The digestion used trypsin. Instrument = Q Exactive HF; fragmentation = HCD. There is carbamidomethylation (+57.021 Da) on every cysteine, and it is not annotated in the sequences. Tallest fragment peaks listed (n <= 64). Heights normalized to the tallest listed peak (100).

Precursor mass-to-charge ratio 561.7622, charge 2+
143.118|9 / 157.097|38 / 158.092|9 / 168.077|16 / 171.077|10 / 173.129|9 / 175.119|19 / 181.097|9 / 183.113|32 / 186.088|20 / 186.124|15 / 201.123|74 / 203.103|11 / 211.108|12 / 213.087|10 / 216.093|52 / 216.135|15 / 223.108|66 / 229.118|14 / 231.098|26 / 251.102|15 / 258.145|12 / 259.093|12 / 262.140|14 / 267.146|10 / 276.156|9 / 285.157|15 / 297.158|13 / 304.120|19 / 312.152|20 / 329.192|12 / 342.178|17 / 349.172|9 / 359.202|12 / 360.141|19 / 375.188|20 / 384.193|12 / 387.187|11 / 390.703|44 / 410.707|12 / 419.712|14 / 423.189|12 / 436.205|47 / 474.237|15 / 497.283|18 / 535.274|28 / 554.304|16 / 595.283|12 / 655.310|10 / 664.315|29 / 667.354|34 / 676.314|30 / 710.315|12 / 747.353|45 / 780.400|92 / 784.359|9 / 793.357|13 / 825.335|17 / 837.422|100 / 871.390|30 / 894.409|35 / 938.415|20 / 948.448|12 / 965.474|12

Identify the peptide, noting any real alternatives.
{"EVTEEVSSKD": "99%"}

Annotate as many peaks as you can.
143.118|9 unknown / 157.097|38 unknown / 158.092|9 unknown / 168.077|16 unknown / 171.077|10 unknown / 173.129|9 unknown / 175.119|19 unknown / 181.097|9 unknown / 183.113|32 unknown / 186.088|20 unknown / 186.124|15 unknown / 201.123|74 a_2 / 203.103|11 unknown / 211.108|12 b_2-18 / 213.087|10 unknown / 216.093|52 unknown / 216.135|15 unknown / 223.108|66 unknown / 229.118|14 b_2 / 231.098|26 unknown / 251.102|15 unknown / 258.145|12 unknown / 259.093|12 unknown / 262.140|14 y_2 / 267.146|10 unknown / 276.156|9 unknown / 285.157|15 unknown / 297.158|13 unknown / 304.120|19 unknown / 312.152|20 b_3-18 / 329.192|12 unknown / 342.178|17 unknown / 349.172|9 y_3 / 359.202|12 unknown / 360.141|19 int(TEE) / 375.188|20 unknown / 384.193|12 unknown / 387.187|11 unknown / 390.703|44 unknown / 410.707|12 unknown / 419.712|14 unknown / 423.189|12 unknown / 436.205|47 y_4 / 474.237|15 unknown / 497.283|18 unknown / 535.274|28 y_5 / 554.304|16 unknown / 595.283|12 unknown / 655.310|10 unknown / 664.315|29 y_6 / 667.354|34 unknown / 676.314|30 unknown / 710.315|12 unknown / 747.353|45 unknown / 780.400|92 unknown / 784.359|9 unknown / 793.357|13 y_7 / 825.335|17 unknown / 837.422|100 unknown / 871.390|30 unknown / 894.409|35 y_8 / 938.415|20 unknown / 948.448|12 unknown / 965.474|12 unknown

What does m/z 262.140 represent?
The ion observed at m/z 262.140 is y_2. It represents the last 2 residues (KD), charge 1+.

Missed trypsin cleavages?
The number of missed sites is 1: after K9.

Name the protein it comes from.
Chromogranin-A (CHGA, P05059), residues 119 to 128; number of other genes with the same peptide: 1.

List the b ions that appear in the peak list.
b2.